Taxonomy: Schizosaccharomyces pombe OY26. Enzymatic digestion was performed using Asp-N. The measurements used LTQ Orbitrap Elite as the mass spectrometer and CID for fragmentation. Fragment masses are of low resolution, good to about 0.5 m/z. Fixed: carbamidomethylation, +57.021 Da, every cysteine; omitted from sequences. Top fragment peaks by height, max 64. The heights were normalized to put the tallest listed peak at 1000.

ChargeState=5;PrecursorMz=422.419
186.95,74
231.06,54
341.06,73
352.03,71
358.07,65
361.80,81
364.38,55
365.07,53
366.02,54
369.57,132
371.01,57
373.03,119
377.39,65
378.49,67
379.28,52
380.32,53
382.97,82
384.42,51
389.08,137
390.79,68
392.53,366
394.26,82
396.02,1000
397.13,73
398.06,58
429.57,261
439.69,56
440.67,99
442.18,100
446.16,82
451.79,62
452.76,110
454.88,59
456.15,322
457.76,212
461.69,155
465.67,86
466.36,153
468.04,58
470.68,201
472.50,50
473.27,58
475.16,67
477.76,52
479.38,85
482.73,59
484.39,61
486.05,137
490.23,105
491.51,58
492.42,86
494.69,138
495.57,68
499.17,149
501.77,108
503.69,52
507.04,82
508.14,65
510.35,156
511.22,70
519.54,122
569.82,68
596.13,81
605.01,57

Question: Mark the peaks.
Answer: 442.18 (y4); 486.05 (y8++); 231.06 (b2); 473.27 (b4); 519.54 (b8++); 456.15 (b4-NH3)

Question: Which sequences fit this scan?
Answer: DDKNWIKHTLTWQHKTG (0.99)

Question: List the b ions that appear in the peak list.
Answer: b2, b4 and b8.

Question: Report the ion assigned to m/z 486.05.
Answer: m/z 486.05 represents y8++, namely the last 8 residues (LTWQHKTG), charge 2+.

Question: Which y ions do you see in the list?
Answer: y4 and y8.

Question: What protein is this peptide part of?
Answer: Probable succinate dehydrogenase [ubiquinone] flavoprotein subunit, mitochondrial (sdh1, Q9UTJ7), residues 595 to 611.